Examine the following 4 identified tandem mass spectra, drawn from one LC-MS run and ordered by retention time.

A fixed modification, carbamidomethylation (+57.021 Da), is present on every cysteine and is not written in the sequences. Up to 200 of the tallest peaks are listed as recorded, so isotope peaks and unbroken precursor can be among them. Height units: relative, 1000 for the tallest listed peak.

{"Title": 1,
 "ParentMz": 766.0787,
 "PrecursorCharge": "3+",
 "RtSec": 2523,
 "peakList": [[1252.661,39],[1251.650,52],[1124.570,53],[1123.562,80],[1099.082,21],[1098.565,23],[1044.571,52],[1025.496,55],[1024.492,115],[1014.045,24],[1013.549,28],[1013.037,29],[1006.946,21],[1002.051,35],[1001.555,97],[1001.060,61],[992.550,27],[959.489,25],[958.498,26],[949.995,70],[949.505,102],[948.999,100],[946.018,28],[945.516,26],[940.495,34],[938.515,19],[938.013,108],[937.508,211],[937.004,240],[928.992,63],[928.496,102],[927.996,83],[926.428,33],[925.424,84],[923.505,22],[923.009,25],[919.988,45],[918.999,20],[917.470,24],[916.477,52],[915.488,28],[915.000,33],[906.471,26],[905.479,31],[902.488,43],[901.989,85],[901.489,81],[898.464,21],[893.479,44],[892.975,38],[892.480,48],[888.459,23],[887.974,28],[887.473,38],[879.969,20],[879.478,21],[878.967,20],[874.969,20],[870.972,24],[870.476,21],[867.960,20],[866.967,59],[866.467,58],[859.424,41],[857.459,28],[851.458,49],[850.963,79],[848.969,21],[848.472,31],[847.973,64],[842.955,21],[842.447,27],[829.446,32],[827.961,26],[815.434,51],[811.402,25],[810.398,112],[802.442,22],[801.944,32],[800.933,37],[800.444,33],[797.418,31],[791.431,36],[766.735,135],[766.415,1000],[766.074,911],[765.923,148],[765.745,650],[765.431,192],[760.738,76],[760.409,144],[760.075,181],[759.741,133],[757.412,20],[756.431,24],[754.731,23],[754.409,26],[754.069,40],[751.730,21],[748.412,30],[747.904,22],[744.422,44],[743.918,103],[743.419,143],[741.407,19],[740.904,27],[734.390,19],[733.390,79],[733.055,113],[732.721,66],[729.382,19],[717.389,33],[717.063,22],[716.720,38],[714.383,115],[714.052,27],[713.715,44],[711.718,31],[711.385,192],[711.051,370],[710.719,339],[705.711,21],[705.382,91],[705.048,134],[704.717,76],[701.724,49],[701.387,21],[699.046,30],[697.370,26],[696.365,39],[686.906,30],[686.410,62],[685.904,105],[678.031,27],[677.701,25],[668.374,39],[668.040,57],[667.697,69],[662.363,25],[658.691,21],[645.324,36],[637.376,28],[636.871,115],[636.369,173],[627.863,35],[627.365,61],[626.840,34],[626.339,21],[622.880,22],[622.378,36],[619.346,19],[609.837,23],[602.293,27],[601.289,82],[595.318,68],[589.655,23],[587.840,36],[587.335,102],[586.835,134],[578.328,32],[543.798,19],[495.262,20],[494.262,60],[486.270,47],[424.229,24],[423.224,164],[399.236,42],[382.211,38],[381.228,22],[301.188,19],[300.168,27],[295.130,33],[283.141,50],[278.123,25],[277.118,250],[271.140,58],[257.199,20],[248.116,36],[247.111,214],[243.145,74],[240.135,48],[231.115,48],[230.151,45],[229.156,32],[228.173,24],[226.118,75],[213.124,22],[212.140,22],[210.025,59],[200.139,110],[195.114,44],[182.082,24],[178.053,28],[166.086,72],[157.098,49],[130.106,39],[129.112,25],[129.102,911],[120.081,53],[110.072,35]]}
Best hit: VGNKSDLTTKKVVDNTTAKEF as its M+1 isotope (confidence 99%)
Annotated peaks: [(120.08, "Imm-F"), (129.10, "a2"), (130.11, "a2 isotope"), (157.10, "b2"), (166.09, "y1"), (200.14, "internal AK"), (212.14, "internal TK-18"), (228.17, "internal KV"), (230.15, "internal TK"), (243.15, "a3"), (257.20, "internal KK"), (271.14, "b3"), (277.12, "y2-18"), (278.12, "y2-18 isotope"), (295.13, "y2"), (300.17, "internal GNK"), (301.19, "internal TAK"), (381.23, "b4-18"), (382.21, "b4-17"), (399.24, "b4"), (423.22, "y3"), (424.23, "y3 isotope"), (486.27, "b5"), (494.26, "y4"), (495.26, "y4 isotope"), (578.33, "b11-17^2+"), (586.84, "b11^2+"), (587.34, "b11^2+ isotope"), (587.84, "b11^2+ 2nd isotope"), (595.32, "y5"), (601.29, "b6"), (602.29, "b6 isotope"), (626.34, "y11^2+"), (626.84, "y11^2+ isotope"), (627.37, "b12-18^2+"), (627.86, "b12-18^2+ isotope"), (636.37, "b12^2+"), (636.87, "b12^2+ isotope"), (637.38, "b12^2+ 2nd isotope"), (685.90, "b13^2+"), (686.41, "b13^2+ isotope"), (686.91, "b13^2+ 2nd isotope"), (696.37, "y6"), (697.37, "y6 isotope"), (713.72, "y19^3+"), (714.05, "y19^3+ isotope"), (714.38, "b7"), (732.72, "y20^3+"), (733.06, "y20^3+ isotope"), (733.39, "y20^3+ 2nd isotope"), (740.90, "y13^2+"), (741.41, "y13^2+ isotope"), (743.42, "b14^2+"), (743.92, "b14^2+ isotope"), (744.42, "b14^2+ 2nd isotope"), (759.74, "p-18^3+"), (760.08, "p-18^3+ isotope"), (760.41, "p-18^3+ 2nd isotope"), (760.74, "p-18^3+ 3rd isotope"), (765.75, "p^3+"), (766.07, "p^3+ isotope"), (791.43, "y14^2+"), (797.42, "b8-18"), (800.44, "b15^2+"), (810.40, "y7"), (811.40, "y7 isotope"), (815.43, "b8"), (842.45, "b16-17^2+"), (842.96, "b16-17^2+ isotope"), (847.97, "y15^2+"), (848.47, "y15^2+ isotope"), (848.97, "y15^2+ 2nd isotope"), (850.96, "b16^2+"), (851.46, "b16^2+ isotope"), (892.48, "b17-18^2+"), (892.98, "b17-18^2+ isotope"), (893.48, "b17-18^2+ 2nd isotope"), (898.46, "b9-18"), (901.49, "b17^2+"), (901.99, "b17^2+ isotope"), (902.49, "b17^2+ 2nd isotope"), (905.48, "y16^2+"), (916.48, "b9"), (925.42, "y8"), (926.43, "y8 isotope"), (928.00, "b18-18^2+"), (928.50, "b18-18^2+ isotope"), (928.99, "b18-18^2+ 2nd isotope"), (937.00, "b18^2+"), (937.51, "b18^2+ isotope"), (938.01, "b18^2+ 2nd isotope"), (938.52, "b18^2+ 3rd isotope"), (940.50, "y17-17^2+"), (949.00, "y17^2+"), (949.51, "y17^2+ isotope"), (992.55, "b19-17^2+"), (1001.06, "b19^2+"), (1001.56, "b19^2+ isotope"), (1002.05, "b19^2+ 2nd isotope"), (1013.04, "y18^2+"), (1024.49, "y9"), (1025.50, "y9 isotope"), (1044.57, "b10"), (1123.56, "y10"), (1124.57, "y10 isotope"), (1251.65, "y11"), (1252.66, "y11 isotope")]

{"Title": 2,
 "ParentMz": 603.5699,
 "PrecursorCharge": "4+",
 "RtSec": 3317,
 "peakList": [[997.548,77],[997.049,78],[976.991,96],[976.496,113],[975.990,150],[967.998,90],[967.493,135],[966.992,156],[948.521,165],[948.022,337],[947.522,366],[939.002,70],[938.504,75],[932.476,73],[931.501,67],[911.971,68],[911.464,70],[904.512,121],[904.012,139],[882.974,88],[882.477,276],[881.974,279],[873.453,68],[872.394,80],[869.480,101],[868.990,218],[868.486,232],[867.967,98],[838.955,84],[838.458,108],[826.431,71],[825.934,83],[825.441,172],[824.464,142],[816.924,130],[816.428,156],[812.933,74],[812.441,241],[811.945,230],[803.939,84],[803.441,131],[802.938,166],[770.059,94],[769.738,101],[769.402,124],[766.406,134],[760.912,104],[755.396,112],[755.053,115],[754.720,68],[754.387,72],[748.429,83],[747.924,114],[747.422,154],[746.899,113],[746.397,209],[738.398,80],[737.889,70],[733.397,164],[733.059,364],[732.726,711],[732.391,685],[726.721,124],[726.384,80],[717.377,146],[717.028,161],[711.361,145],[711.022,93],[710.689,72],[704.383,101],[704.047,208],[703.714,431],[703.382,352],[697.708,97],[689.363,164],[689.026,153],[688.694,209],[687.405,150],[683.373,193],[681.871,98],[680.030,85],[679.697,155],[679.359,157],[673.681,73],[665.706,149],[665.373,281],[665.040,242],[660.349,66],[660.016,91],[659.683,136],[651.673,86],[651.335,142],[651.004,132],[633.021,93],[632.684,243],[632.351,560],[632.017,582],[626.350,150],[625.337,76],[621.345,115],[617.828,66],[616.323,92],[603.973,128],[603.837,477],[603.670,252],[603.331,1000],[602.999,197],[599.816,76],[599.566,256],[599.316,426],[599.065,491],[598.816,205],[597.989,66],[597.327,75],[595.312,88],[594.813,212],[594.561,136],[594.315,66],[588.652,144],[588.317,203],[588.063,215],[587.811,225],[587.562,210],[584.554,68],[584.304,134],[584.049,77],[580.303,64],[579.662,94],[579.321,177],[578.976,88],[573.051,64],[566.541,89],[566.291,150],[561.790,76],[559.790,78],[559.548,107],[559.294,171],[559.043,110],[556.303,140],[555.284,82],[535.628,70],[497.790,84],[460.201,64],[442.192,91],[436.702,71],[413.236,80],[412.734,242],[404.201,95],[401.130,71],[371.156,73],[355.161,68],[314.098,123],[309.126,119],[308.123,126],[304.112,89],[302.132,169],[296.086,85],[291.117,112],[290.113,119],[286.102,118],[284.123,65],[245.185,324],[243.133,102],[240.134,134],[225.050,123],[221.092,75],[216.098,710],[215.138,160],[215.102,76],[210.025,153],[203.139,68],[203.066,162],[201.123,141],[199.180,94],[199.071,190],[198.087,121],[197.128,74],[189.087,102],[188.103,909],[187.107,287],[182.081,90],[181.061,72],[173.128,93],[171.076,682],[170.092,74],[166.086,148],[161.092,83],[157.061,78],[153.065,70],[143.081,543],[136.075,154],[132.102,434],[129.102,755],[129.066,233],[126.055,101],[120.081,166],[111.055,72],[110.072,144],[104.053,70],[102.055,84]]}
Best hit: NTSDVSAIEKNKEGLHNAKEIL as its M+1 isotope (confidence 99%)
Annotated peaks: [(102.06, "Imm-E"), (110.07, "Imm-H"), (132.10, "y1"), (161.09, "internal TS-28"), (171.08, "internal TS-18"), (187.11, "internal VS"), (188.10, "a2"), (189.09, "internal TS"), (198.09, "b2-18"), (199.07, "b2-17"), (203.07, "internal SD"), (215.10, "internal DV"), (215.14, "internal IE-28"), (216.10, "b2"), (243.13, "internal IE"), (245.19, "y2"), (284.12, "internal SDV-18"), (286.10, "b3-17"), (302.13, "internal SDV"), (304.11, "internal TSD"), (401.13, "b4-17"), (412.73, "y7^2+"), (413.24, "y7^2+ isotope"), (497.79, "y9^2+"), (598.82, "p-18^4+"), (599.07, "p-17^4+"), (599.32, "p-17^4+ isotope"), (599.57, "p-17^4+ 2nd isotope"), (599.82, "p-17^4+ 3rd isotope"), (626.35, "y11^2+"), (632.02, "y17^3+"), (632.35, "y17^3+ isotope"), (632.68, "y17^3+ 2nd isotope"), (633.02, "y17^3+ 3rd isotope"), (665.04, "y18^3+"), (665.37, "y18^3+ isotope"), (665.71, "y18^3+ 2nd isotope"), (683.37, "y12^2+"), (687.41, "y6"), (703.38, "y19^3+"), (703.71, "y19^3+ isotope"), (704.05, "y19^3+ 2nd isotope"), (704.38, "y19^3+ 3rd isotope"), (732.39, "y20^3+"), (732.73, "y20^3+ isotope"), (733.06, "y20^3+ 2nd isotope"), (733.40, "y20^3+ 3rd isotope"), (747.42, "y13^2+"), (747.92, "y13^2+ isotope"), (748.43, "y13^2+ 2nd isotope"), (802.94, "y14-18^2+"), (803.44, "y14-18^2+ isotope"), (803.94, "y14-18^2+ 2nd isotope"), (811.95, "y14^2+"), (812.44, "y14^2+ isotope"), (824.46, "y7"), (868.49, "y15^2+"), (868.99, "y15^2+ isotope"), (904.01, "y16^2+"), (904.51, "y16^2+ isotope"), (947.52, "y17^2+"), (948.02, "y17^2+ isotope"), (948.52, "y17^2+ 2nd isotope"), (997.05, "y18^2+"), (997.55, "y18^2+ isotope")]

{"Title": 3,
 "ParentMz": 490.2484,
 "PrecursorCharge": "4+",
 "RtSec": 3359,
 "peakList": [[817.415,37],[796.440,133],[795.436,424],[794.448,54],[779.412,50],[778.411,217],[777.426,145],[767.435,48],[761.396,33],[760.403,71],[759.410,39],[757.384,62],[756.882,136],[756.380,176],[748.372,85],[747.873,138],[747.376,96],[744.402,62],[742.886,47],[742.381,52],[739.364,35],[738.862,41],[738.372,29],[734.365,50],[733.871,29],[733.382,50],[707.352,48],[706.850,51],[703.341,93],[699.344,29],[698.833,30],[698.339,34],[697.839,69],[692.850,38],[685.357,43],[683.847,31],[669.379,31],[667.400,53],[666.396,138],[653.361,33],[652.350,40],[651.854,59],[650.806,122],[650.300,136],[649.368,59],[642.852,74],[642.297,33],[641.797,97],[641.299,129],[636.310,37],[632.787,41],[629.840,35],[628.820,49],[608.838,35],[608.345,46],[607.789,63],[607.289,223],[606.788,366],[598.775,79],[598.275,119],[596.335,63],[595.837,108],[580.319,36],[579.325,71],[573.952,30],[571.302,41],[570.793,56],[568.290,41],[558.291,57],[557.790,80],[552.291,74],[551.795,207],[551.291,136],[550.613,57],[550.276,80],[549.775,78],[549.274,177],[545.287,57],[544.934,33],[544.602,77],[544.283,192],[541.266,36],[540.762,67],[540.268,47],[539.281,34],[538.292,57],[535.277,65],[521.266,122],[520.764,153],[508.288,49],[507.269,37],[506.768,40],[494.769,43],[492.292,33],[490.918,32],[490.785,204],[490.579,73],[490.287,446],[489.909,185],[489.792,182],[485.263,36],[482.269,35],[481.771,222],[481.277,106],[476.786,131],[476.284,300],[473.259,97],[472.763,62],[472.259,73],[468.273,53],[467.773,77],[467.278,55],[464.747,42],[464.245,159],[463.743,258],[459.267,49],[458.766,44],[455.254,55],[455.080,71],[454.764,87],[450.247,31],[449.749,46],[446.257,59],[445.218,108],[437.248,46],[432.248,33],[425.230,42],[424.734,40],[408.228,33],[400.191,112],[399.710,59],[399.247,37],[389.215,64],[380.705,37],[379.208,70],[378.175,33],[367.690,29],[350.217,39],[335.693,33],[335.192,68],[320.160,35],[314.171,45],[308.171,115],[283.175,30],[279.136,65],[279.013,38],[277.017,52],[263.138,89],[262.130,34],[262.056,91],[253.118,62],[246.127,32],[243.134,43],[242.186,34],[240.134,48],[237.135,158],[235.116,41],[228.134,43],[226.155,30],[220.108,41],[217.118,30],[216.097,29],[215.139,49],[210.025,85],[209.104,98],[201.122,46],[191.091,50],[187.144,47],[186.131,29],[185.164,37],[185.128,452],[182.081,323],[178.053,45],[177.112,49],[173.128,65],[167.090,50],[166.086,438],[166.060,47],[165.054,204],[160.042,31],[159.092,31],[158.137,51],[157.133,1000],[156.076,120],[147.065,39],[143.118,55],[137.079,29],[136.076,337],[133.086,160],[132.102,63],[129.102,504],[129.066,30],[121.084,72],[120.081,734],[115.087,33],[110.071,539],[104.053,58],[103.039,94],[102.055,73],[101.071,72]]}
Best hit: RGGEIREQNGDSLVHAAF as its M+2 isotope (confidence 99%)
Annotated peaks: [(101.07, "Imm-Q"), (102.06, "Imm-E"), (110.07, "Imm-H"), (120.08, "Imm-F"), (121.08, "Imm-F isotope"), (166.09, "y1"), (167.09, "y1 isotope"), (308.17, "internal VHA"), (335.19, "b6^2+"), (335.69, "b6^2+ isotope"), (350.22, "internal LVH"), (379.21, "internal VHAA"), (399.71, "b7^2+"), (400.19, "b4"), (437.25, "internal SLVH"), (445.22, "y4"), (463.74, "b8^2+"), (464.25, "b8^2+ isotope"), (464.75, "b8^2+ 2nd isotope"), (520.76, "b9^2+"), (521.27, "b9^2+ isotope"), (540.27, "b10-18^2+"), (540.76, "b10-17^2+"), (541.27, "b10-17^2+ isotope"), (544.28, "y5"), (545.29, "y5 isotope"), (549.27, "b10^2+"), (549.78, "b10^2+ isotope"), (550.28, "b10^2+ 2nd isotope"), (573.95, "b16^3+"), (598.28, "b11-17^2+"), (598.78, "b11-17^2+ isotope"), (606.79, "b11^2+"), (607.29, "b11^2+ isotope"), (607.79, "b11^2+ 2nd isotope"), (641.30, "b12-18^2+"), (641.80, "b12-18^2+ isotope"), (642.30, "b12-18^2+ 2nd isotope"), (650.30, "b12^2+"), (650.81, "b12^2+ isotope"), (669.38, "b6"), (697.84, "b13-18^2+"), (698.34, "b13-18^2+ isotope"), (706.85, "b13^2+"), (707.35, "b13^2+ isotope"), (744.40, "y7"), (747.38, "b14-18^2+"), (747.87, "b14-17^2+"), (748.37, "b14-17^2+ isotope"), (756.38, "b14^2+"), (756.88, "b14^2+ isotope"), (757.38, "b14^2+ 2nd isotope")]

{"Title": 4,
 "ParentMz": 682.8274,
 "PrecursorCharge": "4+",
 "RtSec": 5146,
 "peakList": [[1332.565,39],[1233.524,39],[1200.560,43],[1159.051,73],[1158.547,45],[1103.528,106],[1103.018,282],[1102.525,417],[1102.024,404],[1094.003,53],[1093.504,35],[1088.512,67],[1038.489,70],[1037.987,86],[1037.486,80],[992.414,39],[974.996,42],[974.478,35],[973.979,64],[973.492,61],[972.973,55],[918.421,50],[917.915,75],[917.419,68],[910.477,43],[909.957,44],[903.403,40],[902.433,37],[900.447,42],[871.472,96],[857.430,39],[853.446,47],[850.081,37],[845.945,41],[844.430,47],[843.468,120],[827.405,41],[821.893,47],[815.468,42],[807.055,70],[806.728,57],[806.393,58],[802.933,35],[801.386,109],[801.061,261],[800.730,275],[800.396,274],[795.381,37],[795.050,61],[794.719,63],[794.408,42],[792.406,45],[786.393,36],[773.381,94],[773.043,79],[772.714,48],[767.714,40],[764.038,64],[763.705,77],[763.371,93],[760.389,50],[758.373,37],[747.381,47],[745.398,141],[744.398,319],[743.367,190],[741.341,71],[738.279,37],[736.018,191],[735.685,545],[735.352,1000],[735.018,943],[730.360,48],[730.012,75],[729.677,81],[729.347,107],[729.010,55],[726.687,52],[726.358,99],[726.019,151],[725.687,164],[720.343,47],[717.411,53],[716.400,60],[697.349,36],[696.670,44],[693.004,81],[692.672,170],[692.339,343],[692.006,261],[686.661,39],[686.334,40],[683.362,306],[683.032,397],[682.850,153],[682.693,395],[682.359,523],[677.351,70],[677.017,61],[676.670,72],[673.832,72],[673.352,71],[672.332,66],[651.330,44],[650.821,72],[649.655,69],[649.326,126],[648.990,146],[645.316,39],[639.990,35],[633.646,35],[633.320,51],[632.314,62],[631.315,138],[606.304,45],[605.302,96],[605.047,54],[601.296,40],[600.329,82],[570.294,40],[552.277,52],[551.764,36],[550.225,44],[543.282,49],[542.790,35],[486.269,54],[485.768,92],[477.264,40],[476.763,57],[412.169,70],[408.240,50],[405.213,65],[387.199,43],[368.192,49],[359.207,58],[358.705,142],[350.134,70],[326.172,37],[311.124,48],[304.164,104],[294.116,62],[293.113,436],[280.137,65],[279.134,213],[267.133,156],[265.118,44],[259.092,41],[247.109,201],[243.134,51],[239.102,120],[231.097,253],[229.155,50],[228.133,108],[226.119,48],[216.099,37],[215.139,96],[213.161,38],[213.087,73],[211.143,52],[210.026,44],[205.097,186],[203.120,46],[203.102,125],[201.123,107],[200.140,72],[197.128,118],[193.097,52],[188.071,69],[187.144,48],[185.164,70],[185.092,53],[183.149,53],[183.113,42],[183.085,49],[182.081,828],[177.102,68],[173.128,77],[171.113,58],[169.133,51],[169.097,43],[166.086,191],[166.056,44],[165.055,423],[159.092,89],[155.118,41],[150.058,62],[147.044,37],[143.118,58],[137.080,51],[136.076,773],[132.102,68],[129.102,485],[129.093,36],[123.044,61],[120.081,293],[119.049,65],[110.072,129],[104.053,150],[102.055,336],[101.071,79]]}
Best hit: DRLSEAAKVNTDAMRSAQEEITEY as its M+1 isotope (confidence 90%)
Annotated peaks: [(101.07, "Imm-Q"), (102.06, "Imm-E"), (104.05, "Imm-M"), (136.08, "Imm-Y"), (137.08, "Imm-Y isotope"), (182.08, "y1"), (183.09, "y1 isotope"), (293.11, "y2-18"), (294.12, "y2-18 isotope"), (311.12, "y2"), (368.19, "b3-17"), (412.17, "y3"), (476.76, "b9-18^2+"), (477.26, "b9-18^2+ isotope"), (485.77, "b9^2+"), (486.27, "internal RLSE"), (542.79, "b10^2+"), (601.30, "b5"), (648.99, "b18^3+"), (649.33, "b18^3+ isotope"), (649.66, "b18^3+ 2nd isotope"), (650.82, "b12^2+"), (672.33, "b6"), (692.01, "b19^3+"), (692.34, "b19^3+ isotope"), (692.67, "b19^3+ 2nd isotope"), (693.00, "b19^3+ 3rd isotope"), (735.02, "b20^3+"), (735.35, "b20^3+ isotope"), (735.69, "b20^3+ 2nd isotope"), (736.02, "b20^3+ 3rd isotope"), (743.37, "b7"), (772.71, "b21^3+"), (773.04, "b21^3+ isotope"), (773.38, "b21^3+ 2nd isotope"), (806.39, "b22^3+"), (806.73, "b22^3+ isotope"), (807.06, "b22^3+ 2nd isotope"), (843.47, "a8"), (853.45, "b8-18"), (871.47, "b8"), (900.45, "b17-17^2+"), (972.97, "b18^2+"), (1093.50, "b20-17^2+"), (1094.00, "b20-17^2+ isotope"), (1102.02, "b20^2+"), (1102.53, "b20^2+ isotope"), (1103.02, "b20^2+ 2nd isotope"), (1103.53, "b20^2+ 3rd isotope"), (1200.56, "b22-17^2+")]

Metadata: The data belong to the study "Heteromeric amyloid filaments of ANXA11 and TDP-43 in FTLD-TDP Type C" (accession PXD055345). Sampled organism(s): Homo sapiens. Sarkosyl-insoluble filaments were extracted from cortex of individuals with FTLD-TDP Type C and analysed by chymotryptic peptide mass spectrometry. The aim was to identify the proteins that make up the filaments, including ANXA11 together with TDP-43. Runs are STAGE-tip peptide fractions from two individuals. The sample: material: prefrontal cortex, sarkosyl-insoluble filament extract; clinical group: FTLD-TDP type C; extract: sarkosyl-insoluble, chymotrypsin digest; fraction: 3. Protein digestion was performed with chymotrypsin. Instrument: Q Exactive Plus; fragmentation: HCD.